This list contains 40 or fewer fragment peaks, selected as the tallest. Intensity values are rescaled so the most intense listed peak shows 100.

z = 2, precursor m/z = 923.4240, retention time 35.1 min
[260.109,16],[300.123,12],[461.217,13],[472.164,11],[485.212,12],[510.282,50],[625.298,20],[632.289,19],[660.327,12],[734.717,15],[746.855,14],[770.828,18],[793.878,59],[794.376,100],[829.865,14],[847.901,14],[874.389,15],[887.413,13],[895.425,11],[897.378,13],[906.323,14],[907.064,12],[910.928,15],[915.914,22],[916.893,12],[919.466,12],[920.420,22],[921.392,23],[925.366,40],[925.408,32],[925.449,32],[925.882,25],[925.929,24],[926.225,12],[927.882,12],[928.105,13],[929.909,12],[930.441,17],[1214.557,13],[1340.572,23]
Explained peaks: {"b(2)": 260.109, "b(4)": 485.212, "y(4)": 510.282, "y(5)": 625.298, "b(5)": 632.289, "y(13) 2+": 793.878, "y(13) 2+ isotope": 794.376, "y(10)": 1214.557}
Top hit: VC[Carbamidomethyl]PQFSTC[Carbamidomethyl]IQDPHTR [90%]
Calculated mass: 1844.8298 Da; Mass error: +2.0 ppm; Explained intensity: 34%; Bonds covered: 5 of 14; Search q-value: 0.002; Protein match: Nidogen (XAT740_LOCUS17902, A0A814NFR5)

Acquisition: The sample under study is from Adineta vaga. The digestion used trypsin. Instrument of acquisition: timsTOF Pro.